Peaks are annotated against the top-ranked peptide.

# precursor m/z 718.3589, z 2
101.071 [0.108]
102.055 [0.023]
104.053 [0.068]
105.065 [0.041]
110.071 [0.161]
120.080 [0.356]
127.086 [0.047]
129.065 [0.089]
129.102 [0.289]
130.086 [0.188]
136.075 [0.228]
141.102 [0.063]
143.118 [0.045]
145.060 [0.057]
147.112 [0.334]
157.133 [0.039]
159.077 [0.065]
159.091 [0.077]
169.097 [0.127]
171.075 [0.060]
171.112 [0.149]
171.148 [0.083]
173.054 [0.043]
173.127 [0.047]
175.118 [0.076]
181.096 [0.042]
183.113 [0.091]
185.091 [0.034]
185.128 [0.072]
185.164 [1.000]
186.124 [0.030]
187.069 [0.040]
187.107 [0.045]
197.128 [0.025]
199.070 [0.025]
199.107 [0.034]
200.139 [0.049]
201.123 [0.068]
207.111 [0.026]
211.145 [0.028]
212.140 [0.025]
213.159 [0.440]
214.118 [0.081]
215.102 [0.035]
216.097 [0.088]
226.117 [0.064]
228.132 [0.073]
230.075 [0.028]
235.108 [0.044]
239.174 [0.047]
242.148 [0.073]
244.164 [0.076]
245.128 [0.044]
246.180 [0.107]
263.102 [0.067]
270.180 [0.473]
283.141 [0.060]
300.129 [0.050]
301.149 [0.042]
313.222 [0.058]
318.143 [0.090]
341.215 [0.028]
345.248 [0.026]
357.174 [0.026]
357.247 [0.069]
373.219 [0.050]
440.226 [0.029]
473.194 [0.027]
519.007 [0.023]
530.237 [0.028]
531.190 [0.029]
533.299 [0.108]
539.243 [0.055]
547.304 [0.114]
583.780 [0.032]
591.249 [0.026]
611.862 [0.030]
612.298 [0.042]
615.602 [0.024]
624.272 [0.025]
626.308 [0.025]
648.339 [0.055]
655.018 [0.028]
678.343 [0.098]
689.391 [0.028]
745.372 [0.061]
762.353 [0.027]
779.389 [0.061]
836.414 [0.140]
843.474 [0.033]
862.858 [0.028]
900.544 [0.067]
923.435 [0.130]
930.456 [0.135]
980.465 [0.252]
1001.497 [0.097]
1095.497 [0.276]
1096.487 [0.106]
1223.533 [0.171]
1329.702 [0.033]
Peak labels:
  101.07 int GA-CO
  104.05 imm(M)
  129.07 int GA
  129.10 y1-H2O
  130.09 y1-NH3
  143.12 int LG-CO
  145.06 int GS
  147.11 y1
  159.08 int GT
  171.11 int LG
  173.05 int N[Deamidated]G
  185.16 a2
  187.07 int AN[Deamidated]
  187.11 int DV-CO
  213.16 b2
  215.10 int DV
  242.15 int LGA
  246.18 y2
  270.18 b3
  313.22 a4
  341.22 b4
  345.25 y3
  357.17 int LGAN[Deamidated]
  539.24 y11-H2O++
  547.30 y5
  678.34 y6
  762.35 y7-NH3
  779.39 y7
  836.41 y8
  923.44 y9
  980.47 y10
  1095.50 y11
  1223.53 y13
First choice: VLGAN[Deamidated]GSGTMSDVVK [0.99]
Chemical formula: C59H102N16O23S; Error: +0.6 ppm; Measured neutral mass: 1434.703 Da

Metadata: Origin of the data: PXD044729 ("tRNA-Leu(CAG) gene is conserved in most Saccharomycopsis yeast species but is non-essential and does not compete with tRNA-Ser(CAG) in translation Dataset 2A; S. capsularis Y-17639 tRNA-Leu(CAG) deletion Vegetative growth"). Source organism: Saccharomycopsis capsularis. The study asks whether the conserved tRNA-Leu(CAG) gene in Saccharomycopsis yeasts, which translate CUG as serine, contributes to leucine translation at CUG codons. This dataset covers proteomics of an S. capsularis strain with the single tRNA-Leu(CAG) gene deleted, grown vegetatively, to check the amino acid identity at CUG sites. Sample conditions: strain: NRRL Y-17639; genotype: tRNA-Leu(CAG) deletion; material: cells; medium: YPD agar; time: 3 days vegetative growth. Digested with trypsin. Tandem mass spectra were obtained on Q Exactive. Peaks come from MaxQuant's processed lists, in which most multiply charged fragments are given as 1+.